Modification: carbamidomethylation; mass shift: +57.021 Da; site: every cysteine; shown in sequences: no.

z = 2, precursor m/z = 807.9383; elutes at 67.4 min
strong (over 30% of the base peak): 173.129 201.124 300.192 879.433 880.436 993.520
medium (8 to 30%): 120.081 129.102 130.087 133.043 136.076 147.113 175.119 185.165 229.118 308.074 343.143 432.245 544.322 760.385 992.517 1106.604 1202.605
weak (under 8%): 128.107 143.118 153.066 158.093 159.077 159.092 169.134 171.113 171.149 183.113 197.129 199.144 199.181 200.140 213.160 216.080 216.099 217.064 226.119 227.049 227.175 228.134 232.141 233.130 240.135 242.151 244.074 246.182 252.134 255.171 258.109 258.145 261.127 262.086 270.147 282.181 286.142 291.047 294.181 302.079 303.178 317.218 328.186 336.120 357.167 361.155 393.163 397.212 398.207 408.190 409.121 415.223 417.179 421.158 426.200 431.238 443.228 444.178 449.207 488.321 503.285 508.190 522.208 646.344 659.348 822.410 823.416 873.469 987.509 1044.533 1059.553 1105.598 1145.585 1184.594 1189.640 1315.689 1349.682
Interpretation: SIVIGTGNLNE[Methyl]ADAVK
Chance of being right: 90%
Mods: methylation on E11; Bonds covered: 14 of 15; Protein: Metalloprotease TldD/E C-terminal domain-containing protein (TDE_2405, Q73JL3); Location: 330-345; Order not shown by the fragments: S1-I2
Marked peaks: b_2 at 201.124, a_2 at 173.129, b_3 at 300.192, y_1-H2O at 129.102, y_1 at 147.113, y_12 at 1202.605, y_7 at 760.385, y_1-NH3 at 130.087, y_4 at 432.245, y_5 at 503.285, y_10 at 1044.533, y_3 at 317.218, y_6 at 646.344, b_2-H2O at 183.113, internal ADA at 258.109, y_8 at 873.469, y_4-NH3 at 415.223, y_13 at 1315.689, y_2 at 246.182, y_11 at 1145.585, y_9 at 987.509, internal GTG at 216.099, y_12-H2O at 1184.594, internal DAV at 286.142, b_3-H2O at 282.181

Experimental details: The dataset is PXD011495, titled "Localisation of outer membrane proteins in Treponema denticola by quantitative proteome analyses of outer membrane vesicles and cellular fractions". The sample comes from Treponema denticola ATCC 35405. Conditions of this sample: strain: ATCC 35405. The protein sample was treated with trypsin for digestion. Setup: Q Exactive, HCD.